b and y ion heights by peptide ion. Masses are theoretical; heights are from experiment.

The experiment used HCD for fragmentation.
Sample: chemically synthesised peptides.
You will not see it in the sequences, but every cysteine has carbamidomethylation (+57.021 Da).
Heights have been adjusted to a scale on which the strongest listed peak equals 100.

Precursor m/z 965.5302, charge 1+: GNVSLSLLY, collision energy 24
271.140 3 b3
295.165 6 y2
358.172 5 b4
471.256 16 b5
495.281 7 y4
558.288 21 b6
608.365 8 y5
671.372 60 b7
695.397 6 y6
784.456 100 b8

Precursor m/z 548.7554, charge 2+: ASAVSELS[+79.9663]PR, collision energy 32
159.076 26 b2
175.119 14 y1
230.114 29 b3
272.172 80 y2
329.182 10 b4
416.214 3 b5
439.170 14 y3
552.254 11 y4
681.297 9 y5
768.329 100 y6
867.397 21 y7
938.434 11 y8

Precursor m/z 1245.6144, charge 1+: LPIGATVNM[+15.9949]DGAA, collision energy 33
211.144 68 b2
324.228 24 b3
333.140 4 y4
381.250 36 b4
452.287 67 b5
480.176 27 y5
553.334 100 b6
594.219 80 y6
652.403 73 b7
693.287 13 y7
766.446 64 b8
794.335 16 y8
913.481 16 b9
922.393 24 y10
1028.508 39 b10
1035.478 7 y11
1085.530 8 b11
1132.530 37 y12
1156.567 19 b12

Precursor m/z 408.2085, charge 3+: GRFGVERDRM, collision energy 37
150.058 8 y1
214.130 23 b2
289.147 12 y4++
306.159 31 y2
353.669 4 y5++
361.198 10 b3
401.720 8 b7++
418.220 100 b4
421.186 25 y3
431.714 38 y7++
459.233 31 b8++
505.248 48 y8++
517.288 35 b5
537.284 4 b9++
646.331 19 b6

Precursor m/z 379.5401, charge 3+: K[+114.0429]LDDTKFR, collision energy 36
175.119 29 y1
225.645 8 y3++
276.169 41 y4++
322.187 100 y2
333.682 7 y5++
391.196 14 y6++
447.738 9 y7++
450.282 41 y3
471.256 2 b3
551.330 33 y4
666.357 27 y5
781.384 47 y6
894.468 24 y7

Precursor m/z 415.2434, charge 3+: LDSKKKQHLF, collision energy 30
166.086 31 y1
229.118 12 b2
279.170 10 y2
416.229 6 y3
464.790 6 y7++
483.280 64 b8++
508.306 55 y8++
539.822 11 b9++
565.819 100 y9++
672.383 10 y5
800.478 8 y6

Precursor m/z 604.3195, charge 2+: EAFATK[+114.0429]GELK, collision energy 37
147.113 34 y1
201.087 65 b2
260.197 45 y2
348.155 14 b3
389.239 8 y3
395.227 7 y6++
419.193 2 b4
430.745 5 y7++
446.261 83 y4
504.280 3 y8++
531.267 2 b9++
688.399 60 y5
789.446 100 y6
860.484 98 y7
1007.552 36 y8
1078.589 3 y9

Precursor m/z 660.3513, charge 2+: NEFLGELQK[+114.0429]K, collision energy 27
147.113 6 y1
244.093 57 b2
389.251 13 y2
391.161 77 b3
465.274 3 y7++
504.245 10 b4
517.309 10 y3
538.809 17 y8++
561.267 2 b5
603.330 10 y9++
630.393 18 y4
690.309 3 b6
759.436 11 y5
803.393 2 b7
816.457 100 y6
929.541 49 y7
931.452 1 b8
1076.610 38 y8
1173.590 2 b9

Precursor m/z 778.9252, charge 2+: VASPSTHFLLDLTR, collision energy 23
258.145 5 b3
389.251 14 y3
504.278 9 y4
650.356 100 y11++
680.336 5 b7
693.872 82 y12++
729.391 14 y13++
730.446 9 y6
827.405 5 b8
877.514 9 y7
1014.573 14 y8
1168.600 14 b11
1299.706 9 y11

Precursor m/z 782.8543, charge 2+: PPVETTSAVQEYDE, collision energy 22
148.060 4 y1
263.087 11 y2
423.224 2 b4
426.151 9 y3
555.193 4 y4
625.319 1 b6
683.252 7 y5
712.351 1 b7
783.388 100 b8
882.457 21 b9
1010.515 11 b10
1139.558 16 b11
1302.621 4 b12
1417.648 1 b13